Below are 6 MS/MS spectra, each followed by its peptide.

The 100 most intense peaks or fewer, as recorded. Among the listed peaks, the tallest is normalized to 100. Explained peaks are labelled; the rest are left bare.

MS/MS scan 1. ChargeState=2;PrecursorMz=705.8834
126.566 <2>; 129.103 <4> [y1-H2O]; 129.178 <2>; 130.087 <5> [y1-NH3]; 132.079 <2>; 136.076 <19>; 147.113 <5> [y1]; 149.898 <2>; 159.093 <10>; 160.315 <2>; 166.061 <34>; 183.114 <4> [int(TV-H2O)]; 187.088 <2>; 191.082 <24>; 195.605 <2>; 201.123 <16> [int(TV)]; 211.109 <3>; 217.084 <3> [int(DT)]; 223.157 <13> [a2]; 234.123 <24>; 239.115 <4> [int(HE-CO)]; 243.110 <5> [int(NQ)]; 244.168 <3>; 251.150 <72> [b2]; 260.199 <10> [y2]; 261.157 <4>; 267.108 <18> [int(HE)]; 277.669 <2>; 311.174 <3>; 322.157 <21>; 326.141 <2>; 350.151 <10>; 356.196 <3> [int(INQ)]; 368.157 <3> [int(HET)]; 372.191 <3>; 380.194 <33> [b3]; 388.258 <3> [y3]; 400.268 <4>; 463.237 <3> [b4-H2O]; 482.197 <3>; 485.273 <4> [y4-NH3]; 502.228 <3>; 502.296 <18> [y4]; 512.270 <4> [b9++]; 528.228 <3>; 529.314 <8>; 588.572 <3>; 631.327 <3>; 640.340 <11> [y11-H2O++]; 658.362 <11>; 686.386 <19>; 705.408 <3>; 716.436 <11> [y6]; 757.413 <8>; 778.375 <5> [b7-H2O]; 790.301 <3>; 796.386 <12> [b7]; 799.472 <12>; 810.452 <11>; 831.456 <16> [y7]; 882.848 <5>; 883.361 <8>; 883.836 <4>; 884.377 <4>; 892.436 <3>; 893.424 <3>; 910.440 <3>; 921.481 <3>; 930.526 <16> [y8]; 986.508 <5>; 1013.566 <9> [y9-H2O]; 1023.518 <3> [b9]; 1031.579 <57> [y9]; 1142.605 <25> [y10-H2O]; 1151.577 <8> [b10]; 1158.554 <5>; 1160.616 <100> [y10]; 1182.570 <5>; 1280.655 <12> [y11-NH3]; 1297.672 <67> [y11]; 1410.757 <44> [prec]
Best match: IHETVDTINQLK - 0.99
Molecular formula: C61H103N17O21
Calculated monoisotopic mass: 1409.7514 Da
Backbone bonds with an ion: 11 of 11

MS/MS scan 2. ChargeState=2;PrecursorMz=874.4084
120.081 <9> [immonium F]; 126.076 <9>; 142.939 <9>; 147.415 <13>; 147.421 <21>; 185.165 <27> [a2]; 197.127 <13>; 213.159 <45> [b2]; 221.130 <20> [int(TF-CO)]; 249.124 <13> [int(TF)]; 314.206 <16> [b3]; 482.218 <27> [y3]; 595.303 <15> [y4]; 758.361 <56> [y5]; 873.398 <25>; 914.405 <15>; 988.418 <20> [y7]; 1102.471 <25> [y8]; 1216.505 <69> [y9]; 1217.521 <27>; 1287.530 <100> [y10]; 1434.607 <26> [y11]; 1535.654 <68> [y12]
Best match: VITFANNDDYIC(+57.02)FR - 0.99
Molecular formula: C78H114N20O24S
Calculated monoisotopic mass: 1746.8036 Da
Backbone bonds with an ion: 9 of 13

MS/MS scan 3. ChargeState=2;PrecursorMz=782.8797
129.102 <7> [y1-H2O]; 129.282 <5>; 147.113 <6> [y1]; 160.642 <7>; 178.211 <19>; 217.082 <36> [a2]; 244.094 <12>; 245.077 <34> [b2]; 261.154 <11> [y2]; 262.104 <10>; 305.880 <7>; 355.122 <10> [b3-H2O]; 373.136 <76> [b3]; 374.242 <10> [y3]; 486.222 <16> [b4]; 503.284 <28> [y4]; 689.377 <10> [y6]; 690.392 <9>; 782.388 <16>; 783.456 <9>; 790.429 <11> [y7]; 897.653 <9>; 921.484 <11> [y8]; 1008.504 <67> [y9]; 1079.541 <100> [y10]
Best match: DEQLASMTSVELNK - 0.99
Molecular formula: C64H109N17O26S
Calculated monoisotopic mass: 1563.7450 Da
Backbone bonds with an ion: 11 of 13

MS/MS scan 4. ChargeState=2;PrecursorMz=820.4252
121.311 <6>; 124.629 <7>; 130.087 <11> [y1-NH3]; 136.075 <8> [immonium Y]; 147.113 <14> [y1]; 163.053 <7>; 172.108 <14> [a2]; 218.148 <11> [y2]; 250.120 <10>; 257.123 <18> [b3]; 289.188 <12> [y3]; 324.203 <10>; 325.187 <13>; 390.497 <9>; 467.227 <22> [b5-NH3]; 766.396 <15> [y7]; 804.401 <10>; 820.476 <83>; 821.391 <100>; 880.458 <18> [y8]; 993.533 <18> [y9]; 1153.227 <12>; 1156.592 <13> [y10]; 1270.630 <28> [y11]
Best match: QAGLNYINYSNIAAK - 0.99
Molecular formula: C73H114N20O23
Calculated monoisotopic mass: 1638.8366 Da
Backbone bonds with an ion: 9 of 14

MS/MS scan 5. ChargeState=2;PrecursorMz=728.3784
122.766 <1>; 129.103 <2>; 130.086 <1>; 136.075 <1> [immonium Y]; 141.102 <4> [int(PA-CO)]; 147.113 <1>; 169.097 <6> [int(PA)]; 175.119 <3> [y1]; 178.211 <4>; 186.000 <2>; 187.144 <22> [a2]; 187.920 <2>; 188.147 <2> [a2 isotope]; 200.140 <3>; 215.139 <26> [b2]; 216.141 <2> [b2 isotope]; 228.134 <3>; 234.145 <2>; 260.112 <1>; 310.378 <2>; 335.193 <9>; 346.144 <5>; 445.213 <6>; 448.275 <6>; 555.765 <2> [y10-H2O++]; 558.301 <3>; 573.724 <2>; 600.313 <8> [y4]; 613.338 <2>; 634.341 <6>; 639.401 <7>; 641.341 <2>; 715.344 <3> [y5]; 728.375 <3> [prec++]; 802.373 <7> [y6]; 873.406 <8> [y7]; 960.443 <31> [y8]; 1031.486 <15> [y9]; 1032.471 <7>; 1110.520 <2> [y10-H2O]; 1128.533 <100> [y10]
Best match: TLLPASASDVYYR - 0.99
Molecular formula: C66H102N16O21
Calculated monoisotopic mass: 1454.7405 Da
Backbone bonds with an ion: 9 of 12

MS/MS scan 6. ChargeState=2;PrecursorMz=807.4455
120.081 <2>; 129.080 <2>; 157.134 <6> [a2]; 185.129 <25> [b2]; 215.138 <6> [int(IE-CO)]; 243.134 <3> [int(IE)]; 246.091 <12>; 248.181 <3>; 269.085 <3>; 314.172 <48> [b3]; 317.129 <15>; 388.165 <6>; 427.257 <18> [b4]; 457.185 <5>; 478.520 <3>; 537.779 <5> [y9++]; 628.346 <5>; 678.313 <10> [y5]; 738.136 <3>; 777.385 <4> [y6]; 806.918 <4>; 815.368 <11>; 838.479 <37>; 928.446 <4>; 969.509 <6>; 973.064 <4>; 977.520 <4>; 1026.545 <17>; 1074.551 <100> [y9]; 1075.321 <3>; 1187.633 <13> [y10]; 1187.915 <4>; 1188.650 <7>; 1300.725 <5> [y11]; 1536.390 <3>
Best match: AIEILPSLVC(+57.02)EEIK - 0.90
Molecular formula: C72H124N16O23S
Calculated monoisotopic mass: 1612.8746 Da
Backbone bonds with an ion: 6 of 13

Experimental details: The study's record names Spodoptera frugiperda and Trichoplusia ni. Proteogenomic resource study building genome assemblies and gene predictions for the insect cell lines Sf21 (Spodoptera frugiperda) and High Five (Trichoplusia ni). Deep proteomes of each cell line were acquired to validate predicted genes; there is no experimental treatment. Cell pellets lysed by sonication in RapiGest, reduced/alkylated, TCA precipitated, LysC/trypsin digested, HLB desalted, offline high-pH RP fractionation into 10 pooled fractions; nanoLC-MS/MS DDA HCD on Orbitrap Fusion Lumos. Protein digestion was performed with trypsin. Peaks come from MaxQuant's processed lists, in which most multiply charged fragments are given as 1+.